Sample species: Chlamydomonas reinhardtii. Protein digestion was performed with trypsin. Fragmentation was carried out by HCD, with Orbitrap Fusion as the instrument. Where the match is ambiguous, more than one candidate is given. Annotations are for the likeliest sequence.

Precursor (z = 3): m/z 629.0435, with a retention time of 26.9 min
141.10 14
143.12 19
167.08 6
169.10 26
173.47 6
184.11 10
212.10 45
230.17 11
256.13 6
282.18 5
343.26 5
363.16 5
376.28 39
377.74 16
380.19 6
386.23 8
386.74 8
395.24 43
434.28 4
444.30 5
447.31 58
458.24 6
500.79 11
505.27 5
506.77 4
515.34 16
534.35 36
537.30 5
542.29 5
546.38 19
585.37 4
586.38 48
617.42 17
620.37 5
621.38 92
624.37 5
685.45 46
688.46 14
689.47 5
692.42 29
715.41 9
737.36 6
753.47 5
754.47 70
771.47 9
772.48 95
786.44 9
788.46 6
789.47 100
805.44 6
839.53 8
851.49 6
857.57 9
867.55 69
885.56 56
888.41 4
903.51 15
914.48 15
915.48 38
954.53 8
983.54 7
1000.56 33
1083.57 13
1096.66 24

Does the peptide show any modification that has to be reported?
Yes. Mods: a TMT 6/10/11-plex tag on the N-terminus and a TMT 6/10/11-plex tag on K15.

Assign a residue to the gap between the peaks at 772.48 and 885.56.
Measured gap 113.08 versus residue mass 113.08: a match to leucine or isoleucine (L/I).

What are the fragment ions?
[(376.28, "y1"), (447.31, "y2"), (534.35, "y3"), (621.38, "y4"), (692.42, "y5"), (789.47, "y6"), (395.24, "y6++"), (903.51, "y7"), (1000.56, "y8"), (500.79, "y8++"), (444.30, "b2"), (515.34, "b3"), (586.38, "b4"), (685.45, "b5"), (772.48, "b6"), (885.56, "b7"), (1096.66, "b9"), (386.23, "y6-H2O++"), (983.54, "y8-NH3"), (754.47, "b6-H2O"), (867.55, "b7-H2O"), (857.57, "a7"), (141.10, "internal-PA-CO"), (169.10, "internal-PA"), (184.11, "internal-PN-CO"), (212.10, "internal-PN"), (256.13, "internal-PAS"), (380.19, "internal-PNPA"), (230.17, "tag ion")]

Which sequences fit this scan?
  (tmt)-LTAAVSLPNPASSAK(tmt), 0.99